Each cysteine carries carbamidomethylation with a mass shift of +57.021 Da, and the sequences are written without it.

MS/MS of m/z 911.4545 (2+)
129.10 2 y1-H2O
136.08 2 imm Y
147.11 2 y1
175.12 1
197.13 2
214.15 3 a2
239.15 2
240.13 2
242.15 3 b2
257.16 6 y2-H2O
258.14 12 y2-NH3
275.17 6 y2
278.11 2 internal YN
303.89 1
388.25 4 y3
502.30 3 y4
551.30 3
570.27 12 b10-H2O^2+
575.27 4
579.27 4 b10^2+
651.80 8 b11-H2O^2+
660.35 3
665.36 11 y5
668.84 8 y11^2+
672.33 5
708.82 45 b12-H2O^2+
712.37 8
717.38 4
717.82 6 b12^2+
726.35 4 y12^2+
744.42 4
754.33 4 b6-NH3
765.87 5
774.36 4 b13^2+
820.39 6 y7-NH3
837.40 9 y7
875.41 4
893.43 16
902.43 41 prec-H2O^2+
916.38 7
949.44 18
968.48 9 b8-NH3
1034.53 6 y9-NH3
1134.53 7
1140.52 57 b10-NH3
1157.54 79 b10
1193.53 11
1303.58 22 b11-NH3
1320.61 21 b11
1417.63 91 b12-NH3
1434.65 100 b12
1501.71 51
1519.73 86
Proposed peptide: QLEDERTLGDYNIQK
Est. probability: 99%
Modifications: none | Monoisotopic mass: 1820.8905 Da | Precursor mass error: +2.2 ppm | Explained intensity: 71% | Bonds covered: 9 of 14 | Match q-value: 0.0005 | Observed mass: 1820.894 Da

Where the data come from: Sample source (organism): Polytomella sp. SAG 198.80. Sample details: strain: SAG 198.80; material: cells; medium: HAP medium with acetate (1 gC/L); time: exponential growth phase. Proteins were cut into peptides with trypsin. The measurements were made on Q Exactive HF.